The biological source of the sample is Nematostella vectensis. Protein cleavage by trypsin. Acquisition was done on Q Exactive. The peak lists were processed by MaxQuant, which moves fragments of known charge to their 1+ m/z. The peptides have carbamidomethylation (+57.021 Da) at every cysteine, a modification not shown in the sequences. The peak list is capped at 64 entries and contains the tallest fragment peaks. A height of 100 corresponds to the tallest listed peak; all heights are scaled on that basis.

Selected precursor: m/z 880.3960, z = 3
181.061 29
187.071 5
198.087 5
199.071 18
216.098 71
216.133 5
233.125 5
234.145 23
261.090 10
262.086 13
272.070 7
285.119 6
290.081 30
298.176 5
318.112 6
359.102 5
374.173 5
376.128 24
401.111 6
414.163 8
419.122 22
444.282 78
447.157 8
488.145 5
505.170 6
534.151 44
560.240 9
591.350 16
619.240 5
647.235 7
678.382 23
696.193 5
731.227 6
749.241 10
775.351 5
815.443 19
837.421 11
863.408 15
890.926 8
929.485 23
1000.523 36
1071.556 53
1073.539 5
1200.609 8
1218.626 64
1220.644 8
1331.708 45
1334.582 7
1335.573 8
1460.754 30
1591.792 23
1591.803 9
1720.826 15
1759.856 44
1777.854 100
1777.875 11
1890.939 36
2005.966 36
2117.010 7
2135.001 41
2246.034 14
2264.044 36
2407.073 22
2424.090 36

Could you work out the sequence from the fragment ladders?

Precursor m/z 880.3960 at 3+ works out to 2638.166 Da neutral mass.

y ladder, starting at 19.018 for water plus a proton, read from the C-terminus:
y2 234.145: +215.127 = a gap, perhaps K + S
y4 444.282: +210.137 = a gap, perhaps L/I + P
y5 591.350: +147.068 = F
y6 678.382: +87.032 = S
y7 815.443: +137.061 = H
y8 929.485: +114.042 = N
y9 1000.523: +71.038 = A
y10 1071.556: +71.033 = A
y11 1218.626: +147.070 = F
y12 1331.708: +113.082 = L/I
y13 1460.754: +129.046 = E
y14 1591.792: +131.038 = M
y15 1720.826: +129.034 = E
y16 1777.854: +57.028 = G
y17 1890.939: +113.085 = L/I
y18 2005.966: +115.027 = D
y19 2135.001: +129.035 = E
y20 2264.044: +129.043 = E
y21 2424.090: +160.046 = C(+57.02)
From the last y ion to the whole peptide (MH+): 215.08 = a gap, perhaps N + T, or Q + S

In the b series, reading runs from the N-terminus and begins at a proton (1.007):
b2 216.098: +215.091 = a gap, perhaps N + T, or Q + S
b3 376.128: +160.030 = C(+57.02)
b4 505.170: +129.042 = E
b6 749.241: +244.071 = a gap, perhaps D + E, or M(+15.99) + P

Combined: [215.091]CEEDLGEMELFAANHSF[210.137][215.127]. These steps give only the mass of each gap. L is written for L/I.

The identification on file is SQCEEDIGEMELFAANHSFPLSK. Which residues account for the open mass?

The gap of 215.091 is SQ, calculated 215.091.
The gap of 210.137 is PL, calculated 210.137.
The gap of 215.127 is SK, calculated 215.127.
Its calculated mass is 2638.168 Da, and the precursor gives 2638.166.

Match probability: 99%
Matched peaks:
* 187.07 = int. GE
* 198.09 = b2-H2O
* 199.07 = b2-NH3
* 216.10 = b2
* 216.13 = y2-H2O
* 234.15 = y2
* 261.09 = int. EM
* 262.09 = int. CE-CO
* 272.07 = int. CE-H2O
* 290.08 = int. CE
* 298.18 = int. PLS
* 318.11 = int. GEM
* 359.10 = b3-NH3
* 374.17 = int. MEL
* 376.13 = b3
* 401.11 = int. CEE-H2O
* 419.12 = int. CEE
* 444.28 = y4
* 447.16 = int. GEME
* 488.15 = b4-NH3
* 505.17 = b4
* 534.15 = int. CEED
* 591.35 = y5
* 678.38 = y6
* 731.23 = b6-H2O
* 749.24 = b6
* 815.44 = y7
* 929.49 = y8
* 1000.52 = y9
* 1071.56 = y10
* 1200.61 = y11-H2O
* 1218.63 = y11
* 1331.71 = y12
* 1460.75 = y13
* 1591.79 = y14
* 1720.83 = y15
* 1759.86 = y16-H2O
* 1777.85 = y16
* 1890.94 = y17
* 2005.97 = y18
* 2117.01 = y19-H2O
* 2135.00 = y19
* 2246.03 = y20-H2O
* 2264.04 = y20
* 2407.07 = y21-NH3
* 2424.09 = y21